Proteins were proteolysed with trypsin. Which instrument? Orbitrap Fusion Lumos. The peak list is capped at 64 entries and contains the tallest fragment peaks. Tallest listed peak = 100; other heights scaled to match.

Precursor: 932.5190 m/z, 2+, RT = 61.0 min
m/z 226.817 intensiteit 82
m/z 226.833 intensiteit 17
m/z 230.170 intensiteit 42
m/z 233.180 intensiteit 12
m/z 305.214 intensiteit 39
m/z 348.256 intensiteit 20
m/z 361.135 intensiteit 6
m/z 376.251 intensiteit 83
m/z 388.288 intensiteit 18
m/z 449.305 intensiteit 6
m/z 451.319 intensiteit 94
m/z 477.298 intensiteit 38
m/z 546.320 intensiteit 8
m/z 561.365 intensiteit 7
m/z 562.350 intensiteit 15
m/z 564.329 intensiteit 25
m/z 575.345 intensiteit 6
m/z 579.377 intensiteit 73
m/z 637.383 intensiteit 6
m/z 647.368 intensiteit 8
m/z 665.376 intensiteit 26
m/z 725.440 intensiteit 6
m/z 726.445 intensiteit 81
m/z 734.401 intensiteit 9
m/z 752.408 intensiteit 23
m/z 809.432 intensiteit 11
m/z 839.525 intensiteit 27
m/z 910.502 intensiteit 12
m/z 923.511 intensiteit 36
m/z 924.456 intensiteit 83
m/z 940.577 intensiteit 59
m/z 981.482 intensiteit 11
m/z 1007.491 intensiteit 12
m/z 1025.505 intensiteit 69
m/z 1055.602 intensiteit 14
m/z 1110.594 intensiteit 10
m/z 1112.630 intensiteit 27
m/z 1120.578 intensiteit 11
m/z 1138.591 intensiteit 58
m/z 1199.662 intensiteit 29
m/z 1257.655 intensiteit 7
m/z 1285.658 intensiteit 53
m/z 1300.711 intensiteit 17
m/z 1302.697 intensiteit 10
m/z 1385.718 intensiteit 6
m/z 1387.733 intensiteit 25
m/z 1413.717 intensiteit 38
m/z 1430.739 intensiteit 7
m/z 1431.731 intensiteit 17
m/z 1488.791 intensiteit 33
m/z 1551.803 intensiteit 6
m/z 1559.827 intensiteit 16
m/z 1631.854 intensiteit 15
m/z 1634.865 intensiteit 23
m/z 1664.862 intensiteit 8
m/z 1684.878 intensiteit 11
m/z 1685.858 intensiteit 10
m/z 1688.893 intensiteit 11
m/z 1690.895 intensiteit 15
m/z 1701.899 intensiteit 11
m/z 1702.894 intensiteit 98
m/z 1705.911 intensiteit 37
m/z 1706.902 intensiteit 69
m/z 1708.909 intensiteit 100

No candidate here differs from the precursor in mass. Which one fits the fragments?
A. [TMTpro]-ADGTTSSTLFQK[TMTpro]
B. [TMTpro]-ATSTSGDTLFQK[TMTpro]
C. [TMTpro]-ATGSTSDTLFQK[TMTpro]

Option: B; peptide: [TMTpro]-ATSTSGDTLFQK[TMTpro].

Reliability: very high
Explained peaks:
ion	m/z
whole tag	305.214
a1	348.256
int. TSGD	361.135
b1	376.251
a2	449.305
y1	451.319
b2	477.298
b3-H2O	546.320
y2-H2O	561.365
y2-NH3	562.350
b3	564.329
y2	579.377
a4	637.383
b4-H2O	647.368
b4	665.376
y3	726.445
b5-H2O	734.401
b5	752.408
b6	809.432
y4	839.525
precursor-H2O 2+	923.511
b7	924.456
y5	940.577
b8-H2O	1007.491
b8	1025.505
y6	1055.602
a9	1110.594
y7	1112.630
b9-H2O	1120.578
b9	1138.591
y8	1199.662
a10	1257.655
b10	1285.658
y9	1300.711
a11	1385.718
y10	1387.733
b11	1413.717
y11	1488.791